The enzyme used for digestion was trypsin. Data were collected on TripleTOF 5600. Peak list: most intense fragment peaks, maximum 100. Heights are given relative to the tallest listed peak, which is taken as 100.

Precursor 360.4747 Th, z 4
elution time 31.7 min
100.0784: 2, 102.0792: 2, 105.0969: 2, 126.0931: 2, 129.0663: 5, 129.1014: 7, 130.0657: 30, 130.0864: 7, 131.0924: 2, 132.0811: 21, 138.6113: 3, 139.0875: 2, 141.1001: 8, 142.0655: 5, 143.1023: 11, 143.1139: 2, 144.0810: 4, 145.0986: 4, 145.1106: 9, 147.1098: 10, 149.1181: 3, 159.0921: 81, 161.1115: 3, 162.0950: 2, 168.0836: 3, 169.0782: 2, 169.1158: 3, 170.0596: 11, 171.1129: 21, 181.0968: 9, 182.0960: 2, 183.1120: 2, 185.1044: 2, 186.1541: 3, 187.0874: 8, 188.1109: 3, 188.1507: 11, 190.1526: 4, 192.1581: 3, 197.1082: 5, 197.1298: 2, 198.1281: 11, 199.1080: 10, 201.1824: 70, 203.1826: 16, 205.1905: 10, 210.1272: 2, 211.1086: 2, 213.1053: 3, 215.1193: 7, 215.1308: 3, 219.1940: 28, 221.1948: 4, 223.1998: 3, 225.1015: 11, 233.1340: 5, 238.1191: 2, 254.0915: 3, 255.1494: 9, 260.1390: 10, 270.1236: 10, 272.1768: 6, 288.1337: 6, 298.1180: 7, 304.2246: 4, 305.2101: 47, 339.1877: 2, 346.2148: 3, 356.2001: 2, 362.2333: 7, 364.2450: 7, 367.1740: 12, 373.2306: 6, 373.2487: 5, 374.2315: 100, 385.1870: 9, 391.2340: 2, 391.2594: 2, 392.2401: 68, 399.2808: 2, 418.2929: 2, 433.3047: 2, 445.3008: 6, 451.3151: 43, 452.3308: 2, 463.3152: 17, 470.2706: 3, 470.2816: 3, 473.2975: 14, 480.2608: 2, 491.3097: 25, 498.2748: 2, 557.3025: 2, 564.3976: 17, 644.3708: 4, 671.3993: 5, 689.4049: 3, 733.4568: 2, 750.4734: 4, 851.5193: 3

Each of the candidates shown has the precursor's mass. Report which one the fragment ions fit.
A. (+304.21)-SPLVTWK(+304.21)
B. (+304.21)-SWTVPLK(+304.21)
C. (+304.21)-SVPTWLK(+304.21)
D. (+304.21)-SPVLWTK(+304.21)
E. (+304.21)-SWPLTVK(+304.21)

The answer is C.

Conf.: 99%
Ions assigned: imm W 159.0921, b1 392.2401, tag ion 305.2101, y1 451.3151, b2 491.3097, y2 564.3976, a2 463.3152, b2-H2O 473.2975, a1 364.2450, b4-H2O 671.3993, y3 750.4734, b4 689.4049, y4 851.5193, y1-H2O 433.3047